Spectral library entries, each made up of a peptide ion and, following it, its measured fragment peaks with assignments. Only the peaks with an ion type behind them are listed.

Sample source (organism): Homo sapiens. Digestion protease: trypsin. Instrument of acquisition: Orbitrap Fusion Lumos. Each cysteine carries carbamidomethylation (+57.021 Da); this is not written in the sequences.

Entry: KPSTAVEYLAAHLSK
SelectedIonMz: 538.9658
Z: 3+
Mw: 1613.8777
productMz: [136.075, 147.112, 392.182, 393.225, 484.288, 485.275, 533.289, 555.325, 584.341, 626.362, 713.382, 739.447, 743.903, 744.402, 876.444, 902.515, 989.535]
intensity: [98, 28, 13, 16, 27, 31, 16, 29, 24, 100, 75, 37, 14, 16, 51, 21, 13]
assignment: ["imm(Y)", "y1", "int. VEY", "int. LAAH", "y4", "b5", "precursor-NH3+++", "y5", "b6", "y6", "b7", "y7", "y14++", "y14++ isotope", "b8", "y8", "b9"]
Estimated confidence: 0.99